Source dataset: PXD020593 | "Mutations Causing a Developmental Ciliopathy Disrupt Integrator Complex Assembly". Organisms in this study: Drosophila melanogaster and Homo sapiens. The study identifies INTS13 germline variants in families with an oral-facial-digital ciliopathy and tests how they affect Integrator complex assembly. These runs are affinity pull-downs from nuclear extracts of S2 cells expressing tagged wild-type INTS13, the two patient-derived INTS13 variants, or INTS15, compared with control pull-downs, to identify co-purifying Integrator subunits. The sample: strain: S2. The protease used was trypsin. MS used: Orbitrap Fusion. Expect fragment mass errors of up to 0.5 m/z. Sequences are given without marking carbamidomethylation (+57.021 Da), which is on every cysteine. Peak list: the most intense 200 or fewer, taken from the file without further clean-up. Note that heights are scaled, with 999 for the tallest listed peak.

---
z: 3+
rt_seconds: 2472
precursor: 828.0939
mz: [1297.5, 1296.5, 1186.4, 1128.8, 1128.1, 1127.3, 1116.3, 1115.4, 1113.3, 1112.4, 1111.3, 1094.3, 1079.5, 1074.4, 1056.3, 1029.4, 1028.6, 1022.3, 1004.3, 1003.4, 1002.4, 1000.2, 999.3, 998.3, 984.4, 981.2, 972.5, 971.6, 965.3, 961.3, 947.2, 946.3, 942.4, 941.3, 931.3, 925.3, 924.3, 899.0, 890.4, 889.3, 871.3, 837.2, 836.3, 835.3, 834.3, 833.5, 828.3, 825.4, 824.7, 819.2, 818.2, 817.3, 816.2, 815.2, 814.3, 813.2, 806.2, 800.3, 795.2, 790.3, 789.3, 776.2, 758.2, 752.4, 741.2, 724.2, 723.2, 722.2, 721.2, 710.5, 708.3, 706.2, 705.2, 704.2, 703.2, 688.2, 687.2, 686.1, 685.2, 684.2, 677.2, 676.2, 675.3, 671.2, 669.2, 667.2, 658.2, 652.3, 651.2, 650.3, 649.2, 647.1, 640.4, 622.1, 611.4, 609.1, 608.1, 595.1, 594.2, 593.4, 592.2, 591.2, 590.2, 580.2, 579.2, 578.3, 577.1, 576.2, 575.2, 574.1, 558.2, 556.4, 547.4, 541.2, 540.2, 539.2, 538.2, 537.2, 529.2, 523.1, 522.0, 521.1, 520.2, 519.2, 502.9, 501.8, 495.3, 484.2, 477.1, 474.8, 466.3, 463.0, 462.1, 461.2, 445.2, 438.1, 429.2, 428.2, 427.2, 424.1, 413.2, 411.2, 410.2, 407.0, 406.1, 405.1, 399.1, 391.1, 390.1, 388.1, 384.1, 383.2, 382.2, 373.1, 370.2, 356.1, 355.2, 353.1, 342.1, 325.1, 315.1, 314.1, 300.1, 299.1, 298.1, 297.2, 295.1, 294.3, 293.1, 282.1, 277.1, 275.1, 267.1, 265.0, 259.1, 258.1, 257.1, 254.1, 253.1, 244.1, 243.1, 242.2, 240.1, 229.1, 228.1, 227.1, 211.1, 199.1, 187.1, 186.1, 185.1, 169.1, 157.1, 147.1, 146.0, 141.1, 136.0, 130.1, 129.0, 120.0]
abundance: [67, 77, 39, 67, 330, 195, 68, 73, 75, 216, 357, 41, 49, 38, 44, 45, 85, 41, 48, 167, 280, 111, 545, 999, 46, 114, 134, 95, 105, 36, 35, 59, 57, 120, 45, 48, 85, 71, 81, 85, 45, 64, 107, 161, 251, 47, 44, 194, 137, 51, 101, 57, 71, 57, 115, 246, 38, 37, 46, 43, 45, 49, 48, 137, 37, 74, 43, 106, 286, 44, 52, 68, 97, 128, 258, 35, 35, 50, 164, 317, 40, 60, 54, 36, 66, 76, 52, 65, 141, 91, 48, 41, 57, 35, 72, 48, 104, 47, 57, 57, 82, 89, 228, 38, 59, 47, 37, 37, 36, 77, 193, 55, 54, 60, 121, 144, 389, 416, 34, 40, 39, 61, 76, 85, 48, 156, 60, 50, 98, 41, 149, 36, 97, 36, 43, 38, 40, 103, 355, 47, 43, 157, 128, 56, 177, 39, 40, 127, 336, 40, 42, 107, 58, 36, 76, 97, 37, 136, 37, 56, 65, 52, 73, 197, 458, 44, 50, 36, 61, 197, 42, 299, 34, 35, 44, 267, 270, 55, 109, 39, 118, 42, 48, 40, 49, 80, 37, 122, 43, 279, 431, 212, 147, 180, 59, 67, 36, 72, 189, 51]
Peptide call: LAIIEYMPALAGQLGQEFFDQK 99%
Modified residues: none; Elemental formula: C115H176N26O33S; Calculated monoisotopic mass: 2481.2614 Da; Share of listed intensity explained: 36%; Cleavages seen: 17 of 21; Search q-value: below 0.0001; Observed mass: 2481.260 Da; Order not fixed by the main ion series: L1-A2, E5-Y6, L10-A11, G12-Q13
Annotated peaks: 120.0 -> immonium F | 129.0 -> y1-H2O+ | 136.0 -> immonium Y | 147.1 -> y1+ | 157.1 -> a2+ | 185.1 -> b2+ | 275.1 -> y2+ | 298.1 -> b3+ | 383.2 -> a4+ | 390.1 -> y3+ | 391.1 -> y3+ 13C | 411.2 -> b4+ | 537.2 -> y4+ | 684.2 -> y5+ | 685.2 -> y5+ 13C | 703.2 -> b6+ | 704.2 -> b6+ 13C | 813.2 -> y6+ | 814.3 -> y6+ 13C | 834.3 -> b7+ | 835.3 -> b7+ 13C | 924.3 -> y7-NH3+ | 925.3 -> y7-NH3+ 13C | 931.3 -> b8+ | 941.3 -> y7+ | 942.4 -> y7+ 13C | 998.3 -> y8+ | 999.3 -> y8+ 13C | 1002.4 -> b9+ | 1003.4 -> b9+ 13C | 1111.3 -> y9+ | 1112.4 -> y9+ 13C | 1296.5 -> y11+ | 1297.5 -> y11+ 13C